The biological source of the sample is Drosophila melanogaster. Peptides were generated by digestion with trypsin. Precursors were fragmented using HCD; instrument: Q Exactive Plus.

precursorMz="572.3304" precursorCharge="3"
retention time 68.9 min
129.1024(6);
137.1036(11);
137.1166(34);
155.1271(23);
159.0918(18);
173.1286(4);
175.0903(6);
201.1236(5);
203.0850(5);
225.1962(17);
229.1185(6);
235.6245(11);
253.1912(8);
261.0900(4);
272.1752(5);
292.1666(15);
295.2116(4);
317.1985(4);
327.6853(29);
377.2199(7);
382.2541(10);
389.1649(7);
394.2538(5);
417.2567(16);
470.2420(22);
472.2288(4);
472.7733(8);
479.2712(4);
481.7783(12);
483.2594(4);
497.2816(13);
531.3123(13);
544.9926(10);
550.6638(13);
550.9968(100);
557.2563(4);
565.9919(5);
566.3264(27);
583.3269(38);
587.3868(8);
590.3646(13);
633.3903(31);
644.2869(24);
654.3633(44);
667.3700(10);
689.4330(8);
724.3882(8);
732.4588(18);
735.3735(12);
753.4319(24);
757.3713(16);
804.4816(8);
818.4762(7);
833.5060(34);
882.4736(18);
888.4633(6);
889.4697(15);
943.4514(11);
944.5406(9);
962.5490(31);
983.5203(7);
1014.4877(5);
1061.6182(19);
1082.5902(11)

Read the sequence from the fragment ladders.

The 3+ precursor at m/z 572.3304 corresponds to a neutral mass of 1713.969 Da.

With water plus a proton (19.018) as the starting point, the y ladder from the C-terminus reads:
y1 155.1271: +136.1093 = K(+8.01)
y3 382.2541: +227.1270 = a gap that may be A + R, or L/I + N, or Q + V (this step gives no order)
y4 497.2816: +115.0275 = D
y5 633.3903: +136.1087 = K(+8.01)
y6 732.4588: +99.0685 = V
y7 833.5060: +101.0472 = T
y8 962.5490: +129.0430 = E
y9 1061.6182: +99.0692 = V
Remaining mass between the last y ion and MH+: 653.36 = an unread stretch

b ions: N-terminus first, starting mass one proton (1.007):
b? 470.2420: +469.2347 = an unread stretch
b? 583.3269: +113.0849 = L/I
b? 654.3633: +71.0364 = A
b? 753.4319: +99.0686 = V
b? 882.4736: +129.0417 = E
b? 983.5203: +101.0467 = T
b? 1082.5902: +99.0699 = V

Together the steps give [469.2347]LAVETVK[Label:13C(6)15N(2)]D[227.1270]K[Label:13C(6)15N(2)], with each open stretch written as its mass. Mass does not tell L from I, so L stands for either.

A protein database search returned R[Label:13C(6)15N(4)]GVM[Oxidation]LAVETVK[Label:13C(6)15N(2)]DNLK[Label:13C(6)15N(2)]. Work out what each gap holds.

The gap of 469.2347 is R[Label:13C(6)15N(4)]GVM[Oxidation], calculated 469.235.
The gap of 227.1270 is NL, calculated 227.127.
Total: 1713.966 Da calculated, 1713.969 Da from the precursor.

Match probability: 99%
Peak identities: 155.1271 y1 | 382.2541 y3 | 497.2816 y4 | 633.3903 y5 | 317.1985 y5²⁺ | 732.4588 y6 | 833.5060 y7 | 417.2567 y7²⁺ | 962.5490 y8 | 481.7783 y8²⁺ | 1061.6182 y9 | 531.3123 y9²⁺ | 470.2420 b4 | 235.6245 b4²⁺ | 583.3269 b5 | 292.1666 b5²⁺ | 654.3633 b6 | 327.6853 b6²⁺ | 753.4319 b7 | 377.2199 b7²⁺ | 882.4736 b8 | 983.5203 b9 | 1082.5902 b10 | 667.3700 b12²⁺ | 724.3882 b13²⁺ | 137.1166 y1-H2O | 479.2712 y4-H2O | 944.5406 y8-H2O | 472.7733 y8-H2O²⁺ | 590.3646 b6-CH4SO | 689.4330 b7-CH4SO | 818.4762 b8-CH4SO | 483.2594 b9-H2O²⁺ | 295.2116 a3 | 550.9968 parent-CH4SO³⁺ | 566.3264 parent-H2O³⁺ | 173.1286 int TV-CO | 201.1236 int TV | 229.1185 int VE